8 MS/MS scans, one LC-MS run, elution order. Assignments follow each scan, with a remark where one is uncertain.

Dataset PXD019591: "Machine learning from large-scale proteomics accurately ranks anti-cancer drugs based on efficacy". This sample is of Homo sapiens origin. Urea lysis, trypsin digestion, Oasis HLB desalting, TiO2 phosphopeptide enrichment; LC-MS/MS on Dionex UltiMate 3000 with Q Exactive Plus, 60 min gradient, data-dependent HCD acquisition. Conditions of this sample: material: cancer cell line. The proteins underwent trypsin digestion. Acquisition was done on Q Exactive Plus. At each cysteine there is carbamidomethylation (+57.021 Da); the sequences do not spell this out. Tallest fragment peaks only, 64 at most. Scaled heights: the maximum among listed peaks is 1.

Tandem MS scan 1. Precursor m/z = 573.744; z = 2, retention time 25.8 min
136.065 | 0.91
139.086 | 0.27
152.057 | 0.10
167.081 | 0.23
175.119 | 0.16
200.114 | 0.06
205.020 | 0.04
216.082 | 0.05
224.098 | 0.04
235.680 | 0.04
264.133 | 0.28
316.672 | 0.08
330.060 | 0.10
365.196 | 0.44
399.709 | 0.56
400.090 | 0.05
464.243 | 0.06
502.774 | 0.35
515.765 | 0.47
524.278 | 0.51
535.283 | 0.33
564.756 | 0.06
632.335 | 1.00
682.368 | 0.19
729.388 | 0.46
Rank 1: YSS(ph)PPASTTR
Estimated confidence: strong
Not ruled out: YS(ph)SPPASTTR [very weak]
Localization is not certain.
Assignments under the best match: y1 175.119, y4 464.243, y5 535.283, y6 632.335, y6++ 316.672, y7 729.388, y7++ 365.196, y8-H3PO4++ 399.709, b3-H2O 400.090

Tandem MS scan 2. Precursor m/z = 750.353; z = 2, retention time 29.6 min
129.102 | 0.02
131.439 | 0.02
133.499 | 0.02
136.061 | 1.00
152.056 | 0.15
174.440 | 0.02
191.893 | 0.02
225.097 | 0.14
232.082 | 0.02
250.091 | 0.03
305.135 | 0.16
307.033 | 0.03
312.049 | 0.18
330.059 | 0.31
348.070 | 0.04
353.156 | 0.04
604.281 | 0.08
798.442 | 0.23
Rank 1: HSQPAT(ph)PTPLQSR
Estimated confidence: strong
Not ruled out: nothing close
Assignments: y7 798.442, b2 225.097, b3 353.156, b6-H3PO4 604.281

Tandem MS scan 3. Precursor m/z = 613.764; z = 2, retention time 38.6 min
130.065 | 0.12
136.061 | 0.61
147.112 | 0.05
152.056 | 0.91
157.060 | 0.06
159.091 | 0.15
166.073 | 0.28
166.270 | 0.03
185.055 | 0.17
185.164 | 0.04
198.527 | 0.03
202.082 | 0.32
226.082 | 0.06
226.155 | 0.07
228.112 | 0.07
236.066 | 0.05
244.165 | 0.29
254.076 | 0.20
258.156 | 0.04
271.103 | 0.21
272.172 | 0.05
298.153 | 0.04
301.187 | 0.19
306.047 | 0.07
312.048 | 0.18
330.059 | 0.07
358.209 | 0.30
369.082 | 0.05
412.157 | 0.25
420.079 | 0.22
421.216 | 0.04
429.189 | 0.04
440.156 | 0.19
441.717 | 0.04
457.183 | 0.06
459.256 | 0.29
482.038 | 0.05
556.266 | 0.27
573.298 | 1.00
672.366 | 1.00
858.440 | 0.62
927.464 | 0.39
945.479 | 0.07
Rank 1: SNS(ph)WVNTGGPK
Estimated confidence: strong
Not ruled out: nothing close
Assignments: y1 147.112, y2 244.165, y3 301.187, y4 358.209, y5 459.256, y6 573.298, y7 672.366, y8 858.440, b2 202.082, b3 369.082, y2-H2O 226.155, y8-NH3++ 421.216, y9-H3PO4 927.464, b2-NH3 185.055, b3-H3PO4 271.103, b4-H3PO4 457.183, imm. W 159.091

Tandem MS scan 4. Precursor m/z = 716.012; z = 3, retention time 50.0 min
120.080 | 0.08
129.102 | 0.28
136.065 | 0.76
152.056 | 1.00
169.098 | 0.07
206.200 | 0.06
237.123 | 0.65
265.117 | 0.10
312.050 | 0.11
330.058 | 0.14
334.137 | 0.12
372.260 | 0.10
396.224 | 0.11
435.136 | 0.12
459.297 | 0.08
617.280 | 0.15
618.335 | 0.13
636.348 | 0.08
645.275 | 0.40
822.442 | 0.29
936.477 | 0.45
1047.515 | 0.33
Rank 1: TYS(ph)APAINAIQGGSFESPKK
Estimated confidence: moderate
Not ruled out: T(ph)YSAPAINAIQGGSFESPKK [very weak]
Localization is not certain.
Assignments under the best match: y3 372.260, y4 459.297, y7 822.442, y9 936.477, b2 265.117, y1-H2O 129.102, y10-NH3 1047.515, b3-H3PO4 334.137, a2 237.123, internal PAIN 396.224, imm. F 120.080

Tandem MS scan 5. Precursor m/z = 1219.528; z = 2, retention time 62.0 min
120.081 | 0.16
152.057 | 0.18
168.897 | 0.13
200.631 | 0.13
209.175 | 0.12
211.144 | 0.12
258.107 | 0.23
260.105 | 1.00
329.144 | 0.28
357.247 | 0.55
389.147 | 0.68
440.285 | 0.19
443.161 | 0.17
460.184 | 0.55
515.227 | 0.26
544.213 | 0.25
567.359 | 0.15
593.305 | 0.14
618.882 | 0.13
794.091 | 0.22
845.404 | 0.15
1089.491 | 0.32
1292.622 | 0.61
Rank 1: MQEAMTQEVSDVFSDTTT(ph)PIK
Estimated confidence: moderate
Not ruled out: nothing close
Assignments: y3 357.247, y9 1089.491, b2 260.105, b3 389.147, b4 460.184, y4-H3PO4 440.285, y12-H3PO4 1292.622, b4-NH3 443.161, internal PI 211.144, internal QE 258.107, internal QEA 329.144, imm. F 120.081

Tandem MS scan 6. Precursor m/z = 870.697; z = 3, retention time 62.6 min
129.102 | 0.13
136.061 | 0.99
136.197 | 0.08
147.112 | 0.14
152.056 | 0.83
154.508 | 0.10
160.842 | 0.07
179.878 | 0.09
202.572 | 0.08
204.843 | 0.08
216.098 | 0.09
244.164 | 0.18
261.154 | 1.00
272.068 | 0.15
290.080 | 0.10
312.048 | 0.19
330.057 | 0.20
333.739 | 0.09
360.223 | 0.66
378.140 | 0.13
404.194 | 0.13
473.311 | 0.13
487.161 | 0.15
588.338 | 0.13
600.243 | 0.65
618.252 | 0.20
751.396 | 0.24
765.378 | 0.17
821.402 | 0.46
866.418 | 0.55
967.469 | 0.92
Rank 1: ECTNILEGDES(ph)DSLTDYDIVGGK
Estimated confidence: weak
Not ruled out: ECTNILEGDESDS(ph)LTDYDIVGGK [weak]
Localization is not certain.
Assignments under the best match: y1 147.112, y3 261.154, y4 360.223, y6 588.338, y7 751.396, y8 866.418, y9 967.469, b2 290.080, b5 618.252, y1-H2O 129.102, b2-H2O 272.068, b4-H2O 487.161, b5-H2O 600.243, internal TN 216.098

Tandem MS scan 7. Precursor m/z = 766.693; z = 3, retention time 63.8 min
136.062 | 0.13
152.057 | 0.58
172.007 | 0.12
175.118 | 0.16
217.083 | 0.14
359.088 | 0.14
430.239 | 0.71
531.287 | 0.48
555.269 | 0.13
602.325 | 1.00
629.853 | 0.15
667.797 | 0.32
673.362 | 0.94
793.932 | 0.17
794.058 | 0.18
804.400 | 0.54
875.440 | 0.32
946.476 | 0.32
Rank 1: TDTS(ph)PVLETAGTVAAMAATPSAR
Estimated confidence: weak
Not ruled out: TDTSPVLETAGT(ph)VAAMAATPSAR [very weak]; TDT(ph)SPVLETAGTVAAMAATPSAR [very weak]; TDTSPVLET(ph)AGTVAAMAATPSAR [very weak]
Localization is not certain.
Assignments under the best match: y1 175.118, y4 430.239, y5 531.287, y6 602.325, y7 673.362, y8 804.400, y9 875.440, y10 946.476, b2 217.083

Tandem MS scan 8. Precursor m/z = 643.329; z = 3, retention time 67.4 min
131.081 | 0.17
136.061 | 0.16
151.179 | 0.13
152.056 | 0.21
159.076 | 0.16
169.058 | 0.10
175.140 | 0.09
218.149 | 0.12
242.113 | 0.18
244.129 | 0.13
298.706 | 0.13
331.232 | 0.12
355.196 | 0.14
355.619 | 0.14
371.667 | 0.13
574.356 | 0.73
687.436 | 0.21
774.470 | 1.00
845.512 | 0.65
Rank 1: SAT(ph)LSGSATNLASLTAALAK
Estimated confidence: very weak
Not ruled out: SATLSGS(ph)ATNLASLTAALAK [very weak]; SATLSGSAT(ph)NLASLTAALAK [very weak]; SATLS(ph)GSATNLASLTAALAK [very weak]
Localization is not certain.
Assignments under the best match: y2 218.149, y3 331.232, y6 574.356, y7 687.436, y8 774.470, y9 845.512, b2 159.076, b3-H3PO4 242.113, b4-H3PO4 355.196, a2 131.081, internal TAA 244.129